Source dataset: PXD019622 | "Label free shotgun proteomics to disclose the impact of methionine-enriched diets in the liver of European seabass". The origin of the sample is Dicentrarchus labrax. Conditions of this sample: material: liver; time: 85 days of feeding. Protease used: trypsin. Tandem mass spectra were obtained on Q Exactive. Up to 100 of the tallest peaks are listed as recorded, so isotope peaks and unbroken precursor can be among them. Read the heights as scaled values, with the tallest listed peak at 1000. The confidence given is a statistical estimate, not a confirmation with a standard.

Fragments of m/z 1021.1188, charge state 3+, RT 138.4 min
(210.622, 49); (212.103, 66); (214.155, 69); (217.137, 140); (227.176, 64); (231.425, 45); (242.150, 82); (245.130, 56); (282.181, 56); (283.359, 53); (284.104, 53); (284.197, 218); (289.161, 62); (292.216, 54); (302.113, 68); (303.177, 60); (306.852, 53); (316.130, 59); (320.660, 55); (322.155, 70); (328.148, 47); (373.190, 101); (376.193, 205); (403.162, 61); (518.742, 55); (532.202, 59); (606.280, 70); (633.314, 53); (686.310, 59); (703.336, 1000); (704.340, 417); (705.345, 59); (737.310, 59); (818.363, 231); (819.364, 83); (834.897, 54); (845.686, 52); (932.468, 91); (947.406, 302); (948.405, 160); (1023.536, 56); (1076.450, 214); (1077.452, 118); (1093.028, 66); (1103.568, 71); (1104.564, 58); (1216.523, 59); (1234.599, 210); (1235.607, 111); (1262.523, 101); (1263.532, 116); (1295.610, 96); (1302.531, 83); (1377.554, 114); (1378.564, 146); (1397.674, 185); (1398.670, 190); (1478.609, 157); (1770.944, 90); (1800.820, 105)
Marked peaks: 289.161 [y2 +NR], 376.193 [y3 +S], 606.280 [y5 +TE], 703.336 [y6 +P], 818.363 [y7 +D], 947.406 [y8 +E], 1076.450 [y9 +E], 1262.523 [y10 +W], 1377.554 [y11 +D], 1478.609 [y12 +T], 284.197 [b3 +AIV], 1103.568 [b10], 1234.599 [b11 +M], 1397.674 [b12 +Y], 686.310 [y6-NH3], 302.113 [int. DW], 316.130 [int. WE], 328.148 [int. PTE], 403.162 [int. WTD], 532.202 [int. TDWE], 704.340 [y6 iso1], 705.345 [y6 iso2], 819.364 [y7 iso1], 948.405 [y8 iso1], 1077.452 [y9 iso1], 1104.564 [b10 iso1], 1235.607 [b11 iso1], 1263.532 [y10 iso1], 1378.564 [y11 iso1], 1398.670 [b12 iso1]
Rank 1: AIVVDPQHGWMYWTDWEEDPTESNR
Confidence: 0.99
Mods: none; Chemical formula: C137H189N35O44S; Calculated mass: 3060.3348 Da; Precursor mass error: -0.1 ppm; Matched intensity: 71%; Backbone bonds with an ion: 14 of 24; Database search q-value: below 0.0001; Protein: Low density lipoprotein receptor-related protein 1Ab (LOC127376798, A0A8C4EJQ8); Position in protein: 659-683; Measured neutral mass: 3060.335 Da